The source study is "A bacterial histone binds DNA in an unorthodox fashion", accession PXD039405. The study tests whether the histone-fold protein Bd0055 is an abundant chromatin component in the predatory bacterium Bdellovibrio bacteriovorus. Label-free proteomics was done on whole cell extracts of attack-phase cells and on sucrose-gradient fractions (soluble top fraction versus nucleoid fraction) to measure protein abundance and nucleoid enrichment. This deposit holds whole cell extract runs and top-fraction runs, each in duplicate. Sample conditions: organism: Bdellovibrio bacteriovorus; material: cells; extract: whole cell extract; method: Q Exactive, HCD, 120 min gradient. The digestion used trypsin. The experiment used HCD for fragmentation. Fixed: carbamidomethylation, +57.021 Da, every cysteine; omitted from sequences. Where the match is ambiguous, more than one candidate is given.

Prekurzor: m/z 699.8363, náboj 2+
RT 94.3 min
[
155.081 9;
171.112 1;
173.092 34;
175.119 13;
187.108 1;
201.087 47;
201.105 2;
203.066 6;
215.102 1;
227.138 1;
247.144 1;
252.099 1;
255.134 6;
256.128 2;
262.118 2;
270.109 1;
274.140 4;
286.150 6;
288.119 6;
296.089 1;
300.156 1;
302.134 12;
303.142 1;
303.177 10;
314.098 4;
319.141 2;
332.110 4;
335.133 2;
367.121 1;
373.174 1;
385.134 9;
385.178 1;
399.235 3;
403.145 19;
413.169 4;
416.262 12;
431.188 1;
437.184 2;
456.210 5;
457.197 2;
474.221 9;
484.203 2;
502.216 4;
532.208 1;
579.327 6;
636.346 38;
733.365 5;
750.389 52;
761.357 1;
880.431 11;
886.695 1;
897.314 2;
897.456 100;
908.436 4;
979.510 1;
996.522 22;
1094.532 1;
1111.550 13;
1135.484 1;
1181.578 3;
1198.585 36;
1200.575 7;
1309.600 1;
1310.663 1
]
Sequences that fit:
* AESDVFNGYIQR	very strong
Molecular formula: C61H91N17O21
Precursor error: +0.4 ppm
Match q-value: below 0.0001
Organism: Bdellovibrio bacteriovorus
Interpreted peaks: 173.092 a2; 175.119 y1; 187.108 int. DV-28; 201.087 b2; 203.066 int. SD; 215.102 int. DV; 247.144 int. VF; 262.118 int. FN; 270.109 b3-18; 286.150 y2-17; 288.119 b3; 302.134 int. SDV; 303.177 y2; 314.098 int. ESD-18; 319.141 int. FNG; 332.110 int. ESD; 335.133 int. NGY; 385.134 b4-18; 399.235 y3-17; 403.145 b4; 416.262 y3; 474.221 a5; 484.203 b5-18; 502.216 b5; 579.327 y4; 636.346 y5; 733.365 y6-17; 750.389 y6; 880.431 y7-17; 897.456 y7; 996.522 y8; 1094.532 y9-17; 1111.550 y9; 1198.585 y10